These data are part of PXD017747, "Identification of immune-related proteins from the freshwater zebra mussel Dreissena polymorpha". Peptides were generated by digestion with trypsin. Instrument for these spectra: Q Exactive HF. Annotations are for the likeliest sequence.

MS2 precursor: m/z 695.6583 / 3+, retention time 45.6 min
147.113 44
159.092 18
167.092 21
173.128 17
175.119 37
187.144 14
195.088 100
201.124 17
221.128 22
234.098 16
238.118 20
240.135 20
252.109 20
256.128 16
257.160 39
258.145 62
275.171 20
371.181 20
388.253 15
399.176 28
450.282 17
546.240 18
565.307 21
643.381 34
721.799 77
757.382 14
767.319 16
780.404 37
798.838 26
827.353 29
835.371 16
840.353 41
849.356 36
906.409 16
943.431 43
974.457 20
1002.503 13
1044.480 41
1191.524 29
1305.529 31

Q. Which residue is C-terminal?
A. Lysine, i.e. K.

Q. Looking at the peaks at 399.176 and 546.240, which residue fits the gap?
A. Measured gap 147.064 versus residue mass 147.068: a match to phenylalanine (F).

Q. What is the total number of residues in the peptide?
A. 18 residues.

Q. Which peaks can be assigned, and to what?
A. 147.113 y1 | 275.171 y2 | 388.253 y3 | 643.381 y6 | 974.457 y17²⁺ | 195.088 b2 | 252.109 b3 | 399.176 b4 | 546.240 b5 | 721.799 b12²⁺ | 798.838 b14²⁺ | 849.356 b15²⁺ | 257.160 y2-H2O | 258.145 y2-NH3 | 234.098 b3-H2O | 840.353 b15-H2O²⁺ | 167.092 a2 | 371.181 a4 | 238.118 int PGT-H2O | 256.128 int PGT

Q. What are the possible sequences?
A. HGGFFSC(cam)TDRYNPGTLQK
Confidence: very strong, 99%

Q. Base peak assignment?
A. It is b2 at m/z 195.088: the first 2 residues (HG), charge 1+.